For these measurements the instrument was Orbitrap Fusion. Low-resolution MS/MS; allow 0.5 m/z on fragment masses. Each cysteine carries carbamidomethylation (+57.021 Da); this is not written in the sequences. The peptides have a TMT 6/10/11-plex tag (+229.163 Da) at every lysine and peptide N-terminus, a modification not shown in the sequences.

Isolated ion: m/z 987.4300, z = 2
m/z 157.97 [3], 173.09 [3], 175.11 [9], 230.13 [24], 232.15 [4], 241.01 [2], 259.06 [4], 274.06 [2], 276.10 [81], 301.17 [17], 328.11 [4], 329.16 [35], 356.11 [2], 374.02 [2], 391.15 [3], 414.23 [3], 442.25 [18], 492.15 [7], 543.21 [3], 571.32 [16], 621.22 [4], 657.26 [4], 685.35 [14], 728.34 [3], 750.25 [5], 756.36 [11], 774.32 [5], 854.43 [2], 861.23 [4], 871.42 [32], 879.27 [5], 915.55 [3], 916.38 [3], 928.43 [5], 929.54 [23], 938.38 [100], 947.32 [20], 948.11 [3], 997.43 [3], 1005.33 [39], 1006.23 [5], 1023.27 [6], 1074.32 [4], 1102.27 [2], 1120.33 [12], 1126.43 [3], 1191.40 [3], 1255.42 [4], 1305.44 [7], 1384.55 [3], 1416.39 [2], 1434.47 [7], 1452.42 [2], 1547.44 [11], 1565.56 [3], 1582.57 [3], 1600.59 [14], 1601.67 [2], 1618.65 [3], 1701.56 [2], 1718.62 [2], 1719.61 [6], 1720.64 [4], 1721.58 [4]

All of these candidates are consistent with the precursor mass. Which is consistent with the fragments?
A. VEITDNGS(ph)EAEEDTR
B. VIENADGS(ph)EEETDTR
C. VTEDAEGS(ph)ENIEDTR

Choice B (VIENADGS(ph)EEETDTR). Matching the b and y ions to the spectrum gives 5 for A, 14 for B and 4 for C.

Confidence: confident, 99%
What each peak is:
  157.97 y1-17
  175.11 y1
  259.06 y2-17
  276.10 y2
  301.17 a1
  329.16 b1
  374.02 y3-17
  391.15 y3
  414.23 a2
  442.25 b2
  492.15 y4
  571.32 b3
  621.22 y5
  657.26 a4
  685.35 b4
  728.34 a5
  750.25 y6
  756.36 b5
  774.32 y14-98^2
  854.43 b6-17
  861.23 y7-18
  871.42 b6
  879.27 y7
  928.43 b7
  938.38 precursor-98^2
  997.43 b8-98
  1005.33 y9-98
  1006.23 y9-98 M+1
  1120.33 y10-98
  1126.43 b9-98
  1191.40 y11-98
  1255.42 b10-98
  1305.44 y12-98
  1384.55 b11-98
  1434.47 y13-98
  1547.44 y14-98
  1565.56 b12-18
  1600.59 b13-98
  1601.67 b13-98 M+1
  1701.56 b14-98